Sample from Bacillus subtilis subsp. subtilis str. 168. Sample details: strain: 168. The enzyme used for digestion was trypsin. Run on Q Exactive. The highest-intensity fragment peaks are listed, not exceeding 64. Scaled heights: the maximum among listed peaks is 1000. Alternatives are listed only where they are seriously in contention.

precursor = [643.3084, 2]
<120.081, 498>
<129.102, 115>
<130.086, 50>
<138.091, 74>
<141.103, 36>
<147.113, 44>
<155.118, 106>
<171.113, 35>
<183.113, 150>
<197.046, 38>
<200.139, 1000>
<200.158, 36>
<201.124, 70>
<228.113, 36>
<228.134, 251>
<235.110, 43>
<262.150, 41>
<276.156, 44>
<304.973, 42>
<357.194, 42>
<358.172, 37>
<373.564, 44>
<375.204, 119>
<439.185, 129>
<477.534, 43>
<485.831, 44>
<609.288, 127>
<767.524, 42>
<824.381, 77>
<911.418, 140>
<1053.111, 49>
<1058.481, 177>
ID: NLFSSQGIM[+31.9898]EK
Estimated probability: 90%
Formula: C54H88N14O20S
Error: +0.2 ppm
Intensity explained: 76%
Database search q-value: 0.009
Protein's organism: Bacillus subtilis
Measured neutral mass: 1284.602 Da
Fragment annotation: imm(F) 120.081, y1-H2O 129.102, y1-NH3 130.086, y1 147.113, internal GI 171.113, a2 200.139, b2 228.134, y2 276.156, b3-H2O 357.194, b3-NH3 358.172, b3 375.204, y3 439.185, y5 609.288, y7 824.381, y8 911.418, y9 1058.481